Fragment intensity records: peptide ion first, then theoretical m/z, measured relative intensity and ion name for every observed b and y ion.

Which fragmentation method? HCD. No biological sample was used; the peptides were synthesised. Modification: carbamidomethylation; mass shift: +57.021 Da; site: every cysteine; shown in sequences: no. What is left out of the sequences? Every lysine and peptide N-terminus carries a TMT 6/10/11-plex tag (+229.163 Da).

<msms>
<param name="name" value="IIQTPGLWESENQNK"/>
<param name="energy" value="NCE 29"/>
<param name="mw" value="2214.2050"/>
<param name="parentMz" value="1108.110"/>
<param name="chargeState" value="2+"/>
<masses>343.254 456.338 584.397 685.445 1530.775</masses>
<heights>0.50 0.50 0.50 1.00 0.75</heights>
<assignment>"b1" "b2" "b3" "b4" "y11"</assignment>
</msms>

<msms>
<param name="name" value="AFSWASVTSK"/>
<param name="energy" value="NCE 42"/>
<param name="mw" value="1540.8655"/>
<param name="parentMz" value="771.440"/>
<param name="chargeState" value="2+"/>
<masses>301.207 376.276 448.276 463.308 535.308 564.355 663.424 721.387 750.456 792.424 821.493 879.456 978.525 1007.572 1079.572 1094.604 1241.673</masses>
<heights>1.00 0.40 0.52 0.33 0.62 0.37 0.10 0.23 0.19 0.23 0.15 0.20 0.04 0.05 0.03 0.04 0.02</heights>
<assignment>"b1" "y1" "b2" "y2" "b3" "y3" "y4" "b4" "y5" "b5" "y6" "b6" "b7" "y7" "b8" "y8" "y9"</assignment>
</msms>

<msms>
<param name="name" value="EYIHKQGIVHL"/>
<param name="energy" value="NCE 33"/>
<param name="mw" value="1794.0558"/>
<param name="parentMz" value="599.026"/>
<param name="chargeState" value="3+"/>
<masses>132.102 269.161 359.213 368.229 386.713 481.313 512.329 522.276 538.335 565.342 580.859 629.371 635.360 657.882 666.393 714.424 718.932 763.958 772.419 832.488</masses>
<heights>0.01 0.62 0.03 0.12 0.02 0.01 0.02 0.04 0.02 0.14 0.03 0.12 0.08 0.33 0.02 0.82 0.01 1.00 0.03 0.03</heights>
<assignment>"y1" "y2" "b1" "y3" "b4^2" "y4" "y7^2" "b2" "y5" "b5^2" "y8^2" "b6^2" "b3" "b7^2" "y6" "b8^2" "y10^2" "b9^2" "b4" "b10^2"</assignment>
</msms>

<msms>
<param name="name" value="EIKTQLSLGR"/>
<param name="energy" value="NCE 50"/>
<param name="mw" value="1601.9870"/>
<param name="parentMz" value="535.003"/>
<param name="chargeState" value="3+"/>
<masses>173.116 175.119 232.140 345.224 359.213 415.281 432.257 465.805 472.297 529.834 545.341 586.376 622.898 629.892 774.447</masses>
<heights>0.03 0.91 0.24 0.15 1.00 0.38 0.29 0.30 0.37 0.55 0.20 0.09 0.04 0.03 0.20</heights>
<assignment>"y3^2" "y1" "y2" "y3" "b1" "b3^2" "y4" "b4^2" "b2" "b5^2" "y5" "b6^2" "y9^2" "b7^2" "y7"</assignment>
</msms>

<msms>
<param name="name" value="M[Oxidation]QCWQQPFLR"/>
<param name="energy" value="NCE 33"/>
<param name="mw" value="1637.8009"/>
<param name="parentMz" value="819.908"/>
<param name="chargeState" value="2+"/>
<masses>175.119 288.203 377.206 435.271 505.264 532.324 660.383 665.295 851.374 974.521 979.433 1107.491 1134.551 1262.610 1351.612</masses>
<heights>1.00 0.11 0.26 0.04 0.11 0.72 0.24 0.16 0.10 0.28 0.14 0.19 0.21 0.31 0.03</heights>
<assignment>"y1" "y2" "b1" "y3" "b2" "y4" "y5" "b3" "b4" "y7" "b5" "b6" "y8" "y9" "b8"</assignment>
</msms>

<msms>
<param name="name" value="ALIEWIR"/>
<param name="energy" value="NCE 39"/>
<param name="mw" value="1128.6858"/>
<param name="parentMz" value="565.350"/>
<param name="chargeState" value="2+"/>
<masses>175.119 288.203 301.207 414.291 474.282 527.375 603.325 656.418 716.409 829.493 842.497 955.581</masses>
<heights>0.91 0.06 0.27 0.35 0.34 0.32 0.07 1.00 0.09 0.14 0.37 0.10</heights>
<assignment>"y1" "y2" "b1" "b2" "y3" "b3" "y4" "b4" "y5" "y6" "b5" "b6"</assignment>
</msms>

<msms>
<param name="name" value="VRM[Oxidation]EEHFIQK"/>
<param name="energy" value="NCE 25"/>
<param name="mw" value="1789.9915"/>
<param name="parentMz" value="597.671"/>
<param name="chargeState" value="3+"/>
<masses>316.691 376.276 381.212 382.747 445.734 451.276 504.334 514.263 515.798 587.797 617.418 644.339 708.369 761.418 764.487 901.546 1027.519</masses>
<heights>0.07 0.36 0.14 0.08 0.44 0.10 0.96 0.74 0.29 1.00 0.90 1.00 0.30 0.13 0.49 0.25 0.16</heights>
<assignment>"b3^2" "y1" "b4^2" "y4^2" "b5^2" "y5^2" "y2" "b6^2" "y6^2" "b7^2" "y3" "b8^2" "b9^2" "b4" "y4" "y5" "b6"</assignment>
</msms>

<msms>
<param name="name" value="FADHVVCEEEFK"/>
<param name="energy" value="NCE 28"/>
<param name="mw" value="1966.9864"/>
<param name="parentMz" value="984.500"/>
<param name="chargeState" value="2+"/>
<masses>376.276 377.239 448.276 523.344 563.303 652.387 700.362 703.353 723.332 781.429 796.385 799.430 898.498 910.472 1058.529 1070.503 1169.571 1187.572 1268.639 1316.614 1405.698 1445.657 1520.725 1591.762 1592.725</masses>
<heights>0.16 0.11 0.11 0.20 1.00 0.10 0.24 0.03 0.02 0.10 0.04 0.32 0.20 0.06 0.03 0.19 0.28 0.05 0.09 0.05 0.43 0.06 0.04 0.04 0.06</heights>
<assignment>"y1" "b1" "b2" "y2" "b3" "y3" "b4" "y9^2" "b10^2" "y4" "y11^2" "b5" "b6" "y5" "b7" "y6" "y7" "b8" "y8" "b9" "y9" "b10" "y10" "y11" "b11"</assignment>
</msms>